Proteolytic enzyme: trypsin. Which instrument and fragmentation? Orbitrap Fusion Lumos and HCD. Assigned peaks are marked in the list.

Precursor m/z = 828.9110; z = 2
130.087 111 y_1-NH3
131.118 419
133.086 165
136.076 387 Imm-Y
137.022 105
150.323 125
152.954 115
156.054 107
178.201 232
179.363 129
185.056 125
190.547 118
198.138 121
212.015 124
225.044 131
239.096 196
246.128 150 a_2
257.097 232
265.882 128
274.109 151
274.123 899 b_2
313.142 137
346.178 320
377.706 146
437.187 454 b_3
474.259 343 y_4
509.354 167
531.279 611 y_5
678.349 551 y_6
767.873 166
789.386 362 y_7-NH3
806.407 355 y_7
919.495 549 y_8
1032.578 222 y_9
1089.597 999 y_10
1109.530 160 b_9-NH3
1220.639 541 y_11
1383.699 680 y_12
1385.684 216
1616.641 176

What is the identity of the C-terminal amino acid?
Lysine (K).

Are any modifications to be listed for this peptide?
Yes (carbamidomethylation on C2).

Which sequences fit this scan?
- LC[+57.0215]YMGLLQFGPTEK, confident, 99%

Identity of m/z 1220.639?
m/z: 1220.639 | Ion: y_11 | Description: the last 11 residues (MGLLQFGPTEK), charge 1+

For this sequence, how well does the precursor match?
That is an error of +1.4 ppm, since the calculated m/z is 828.9098.

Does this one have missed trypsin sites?
No missed cleavages.

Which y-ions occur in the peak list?
y4, y5, y6, y7, y8, y9, y10, y11 and y12.